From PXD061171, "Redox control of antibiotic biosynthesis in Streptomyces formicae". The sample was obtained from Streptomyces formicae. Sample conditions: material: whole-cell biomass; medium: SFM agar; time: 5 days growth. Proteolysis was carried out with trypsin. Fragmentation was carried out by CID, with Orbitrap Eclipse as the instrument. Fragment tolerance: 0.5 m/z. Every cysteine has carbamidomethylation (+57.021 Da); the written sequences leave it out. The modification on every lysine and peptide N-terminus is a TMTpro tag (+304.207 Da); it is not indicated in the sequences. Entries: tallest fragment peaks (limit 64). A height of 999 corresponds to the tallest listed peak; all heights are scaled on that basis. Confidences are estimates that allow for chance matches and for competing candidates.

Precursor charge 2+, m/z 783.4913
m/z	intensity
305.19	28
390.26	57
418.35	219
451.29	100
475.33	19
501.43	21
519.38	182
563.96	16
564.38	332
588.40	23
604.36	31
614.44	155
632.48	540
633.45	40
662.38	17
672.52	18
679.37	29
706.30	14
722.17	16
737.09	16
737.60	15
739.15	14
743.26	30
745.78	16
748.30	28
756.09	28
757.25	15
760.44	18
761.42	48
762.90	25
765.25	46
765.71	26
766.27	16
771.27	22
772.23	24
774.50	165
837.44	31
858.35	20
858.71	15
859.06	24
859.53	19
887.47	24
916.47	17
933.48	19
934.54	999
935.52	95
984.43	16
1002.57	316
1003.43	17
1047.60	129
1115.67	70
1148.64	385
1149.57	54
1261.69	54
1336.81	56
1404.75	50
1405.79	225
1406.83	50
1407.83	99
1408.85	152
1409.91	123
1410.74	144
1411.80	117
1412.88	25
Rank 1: ITLPGTDLK
Confidence in the match: 0.99
Not ruled out: none
Calculated monoisotopic mass: 1564.9685 Da | Precursor mass error: -0.3 ppm | Protein: HipA-like kinase domain-containing protein (KY5_1082c, A0A291Q2W2) | Protein positions: 251-259 | Residues the ladder does not order: G5-T6
Peak annotations: 390.26 [a1] | 418.35 [b1] | 451.29 [y1] | 501.43 [b2-H2O] | 519.38 [b2] | 564.38 [y2] | 604.36 [a3] | 614.44 [b3-H2O] | 632.48 [b3] | 633.45 [b3 isotope] | 679.37 [y3] | 774.50 [parent-H2O++] | 837.44 [y5] | 887.47 [b6] | 934.54 [y6] | 935.52 [y6 isotope] | 1002.57 [b7] | 1003.43 [b7 isotope] | 1047.60 [y7] | 1115.67 [b8] | 1148.64 [y8] | 1149.57 [y8 isotope]